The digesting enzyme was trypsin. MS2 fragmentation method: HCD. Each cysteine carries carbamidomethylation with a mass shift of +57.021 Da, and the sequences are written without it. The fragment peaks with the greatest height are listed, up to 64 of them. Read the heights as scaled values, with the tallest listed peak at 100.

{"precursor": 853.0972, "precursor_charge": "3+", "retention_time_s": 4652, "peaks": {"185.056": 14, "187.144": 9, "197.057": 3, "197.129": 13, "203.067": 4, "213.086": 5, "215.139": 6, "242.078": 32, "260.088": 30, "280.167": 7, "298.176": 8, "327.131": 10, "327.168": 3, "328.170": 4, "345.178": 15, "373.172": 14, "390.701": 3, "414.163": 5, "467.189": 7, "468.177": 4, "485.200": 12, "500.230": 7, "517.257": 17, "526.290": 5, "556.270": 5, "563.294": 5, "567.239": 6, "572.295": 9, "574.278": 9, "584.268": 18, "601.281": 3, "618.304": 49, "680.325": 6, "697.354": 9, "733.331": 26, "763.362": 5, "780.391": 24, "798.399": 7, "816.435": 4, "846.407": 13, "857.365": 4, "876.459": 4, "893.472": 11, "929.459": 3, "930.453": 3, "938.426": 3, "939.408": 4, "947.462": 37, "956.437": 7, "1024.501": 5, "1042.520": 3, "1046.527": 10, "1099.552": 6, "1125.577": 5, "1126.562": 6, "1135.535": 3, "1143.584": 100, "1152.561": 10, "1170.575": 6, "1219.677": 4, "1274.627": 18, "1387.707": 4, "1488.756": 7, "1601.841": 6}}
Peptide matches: {"DSGLPDNSAVLTIMPVTLDTPMNR": "almost certain"}
Mods: none | Chemical formula: C108H181N29O38S2 | Calculated monoisotopic mass: 2556.2564 Da | Share of listed intensity explained: 82%
Fragment assignments: 517.257 y4; 618.304 y5; 733.331 y6; 846.407 y7; 947.462 y8; 1046.527 y9; 1143.584 y10; 572.295 y10²⁺; 1274.627 y11; 1387.707 y12; 1488.756 y13; 1601.841 y14; 203.067 b2; 260.088 b3; 373.172 b4; 857.365 b9; 956.437 b10; 1170.575 b12; 500.230 y4-NH3; 601.281 y5-NH3; 929.459 y8-H2O; 1125.577 y10-H2O; 1126.562 y10-NH3; 563.294 y10-H2O²⁺; 185.056 b2-H2O; 242.078 b3-H2O; 567.239 b6-H2O; 938.426 b10-H2O; 939.408 b10-NH3; 1152.561 b12-H2O; 345.178 a4; 187.144 internal LT-CO; 197.129 internal PV; 213.086 internal PD; 215.139 internal LT; 280.167 internal PVT-H2O; 298.176 internal PVT; 327.131 internal PDN; 328.170 internal MPV; 414.163 internal PDNS; 485.200 internal PDNSA; 526.290 internal PVTLD; 584.268 internal PDNSAV